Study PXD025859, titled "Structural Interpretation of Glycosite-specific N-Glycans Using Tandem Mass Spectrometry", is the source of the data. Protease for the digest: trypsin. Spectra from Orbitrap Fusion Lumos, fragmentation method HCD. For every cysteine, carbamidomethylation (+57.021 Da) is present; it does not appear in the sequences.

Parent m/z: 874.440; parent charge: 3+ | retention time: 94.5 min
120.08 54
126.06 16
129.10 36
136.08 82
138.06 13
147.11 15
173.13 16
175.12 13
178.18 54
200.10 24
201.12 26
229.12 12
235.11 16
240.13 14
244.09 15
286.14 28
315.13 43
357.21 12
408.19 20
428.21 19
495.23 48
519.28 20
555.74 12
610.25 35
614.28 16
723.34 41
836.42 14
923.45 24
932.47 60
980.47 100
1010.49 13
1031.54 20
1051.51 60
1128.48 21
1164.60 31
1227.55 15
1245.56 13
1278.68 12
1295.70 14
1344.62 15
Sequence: AQDIEAGDGTTSVVIIAGSLLDSCTK - near certain, 99%
Chemical formula: C109H185N29O43S; Theoretical neutral mass: 2620.2902 Da; Share of listed intensity explained: 58%; Bond coverage: 15 of 25; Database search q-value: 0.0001; Measured neutral mass: 2620.298 Da; Order taken from the database: A1-Q2, E5-V13, C24-T25
Interpreted peaks: y1-H2O 129.10; y1 147.11; int. SL-CO 173.13; b2 200.10; int. SL 201.12; int. DI 229.12; int. QD 244.09; b3 315.13; y3 408.19; b4 428.21; y4 495.23; y5 610.25; y6 723.34; y7 836.42; y8 923.45; y9 980.47; y10 1051.51; b12-H2O 1128.48; y11 1164.60; b13-H2O 1227.55; b13 1245.56; b14 1344.62
Likely also present: VADVSISEVTTLLGNVHSPVVEGYVGENISGEVK/4 at m/z 875.21, with b3 286.14; y5 519.28; y9 932.47; y10 1031.54